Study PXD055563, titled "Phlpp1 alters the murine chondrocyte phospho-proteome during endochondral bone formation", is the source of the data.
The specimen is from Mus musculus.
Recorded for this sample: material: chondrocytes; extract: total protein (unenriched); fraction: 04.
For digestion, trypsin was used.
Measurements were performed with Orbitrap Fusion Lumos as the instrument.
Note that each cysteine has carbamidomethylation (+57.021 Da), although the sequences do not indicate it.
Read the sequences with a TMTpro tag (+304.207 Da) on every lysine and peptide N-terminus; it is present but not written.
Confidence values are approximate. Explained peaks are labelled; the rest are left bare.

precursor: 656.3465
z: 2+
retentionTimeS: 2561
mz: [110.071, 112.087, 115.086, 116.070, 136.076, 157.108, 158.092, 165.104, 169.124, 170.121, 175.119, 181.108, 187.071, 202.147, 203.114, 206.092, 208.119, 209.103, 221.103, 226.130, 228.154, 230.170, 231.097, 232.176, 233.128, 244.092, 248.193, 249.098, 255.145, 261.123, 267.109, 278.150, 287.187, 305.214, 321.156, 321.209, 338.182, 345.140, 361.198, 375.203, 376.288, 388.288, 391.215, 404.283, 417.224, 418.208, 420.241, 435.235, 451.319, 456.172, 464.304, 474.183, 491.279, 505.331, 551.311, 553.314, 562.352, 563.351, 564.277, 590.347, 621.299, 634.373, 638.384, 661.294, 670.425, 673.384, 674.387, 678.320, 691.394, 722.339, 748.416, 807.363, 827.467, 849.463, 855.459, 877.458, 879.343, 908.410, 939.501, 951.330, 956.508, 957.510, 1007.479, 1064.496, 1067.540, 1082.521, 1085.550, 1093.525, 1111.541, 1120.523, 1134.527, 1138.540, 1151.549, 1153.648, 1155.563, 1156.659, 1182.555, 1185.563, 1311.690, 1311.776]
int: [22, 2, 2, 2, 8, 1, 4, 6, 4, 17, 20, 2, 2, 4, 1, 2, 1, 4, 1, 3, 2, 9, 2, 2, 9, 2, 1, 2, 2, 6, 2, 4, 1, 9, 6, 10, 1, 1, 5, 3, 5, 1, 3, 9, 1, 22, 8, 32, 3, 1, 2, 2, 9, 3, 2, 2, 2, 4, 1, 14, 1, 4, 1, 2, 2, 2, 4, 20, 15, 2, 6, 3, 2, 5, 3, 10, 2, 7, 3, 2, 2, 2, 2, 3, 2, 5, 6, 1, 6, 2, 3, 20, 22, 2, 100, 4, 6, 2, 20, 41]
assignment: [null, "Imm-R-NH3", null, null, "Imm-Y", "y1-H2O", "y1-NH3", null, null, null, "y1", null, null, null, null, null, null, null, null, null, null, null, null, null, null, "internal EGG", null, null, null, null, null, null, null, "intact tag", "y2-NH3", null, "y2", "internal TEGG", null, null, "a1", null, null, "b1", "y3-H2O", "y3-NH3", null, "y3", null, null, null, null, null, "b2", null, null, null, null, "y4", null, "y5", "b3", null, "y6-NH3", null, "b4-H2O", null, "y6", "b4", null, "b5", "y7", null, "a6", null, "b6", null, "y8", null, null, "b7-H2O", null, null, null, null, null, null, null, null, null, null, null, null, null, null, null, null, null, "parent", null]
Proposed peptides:
#1 VTEGGEPYR [very high]
Modified residues: only the fixed ones
Calculated monoisotopic mass: 1310.6791 Da
Error: -0.5 ppm
Bond coverage: 8 of 8
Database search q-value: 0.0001
Precursor neutral mass: 1310.678 Da
Order taken from the database: none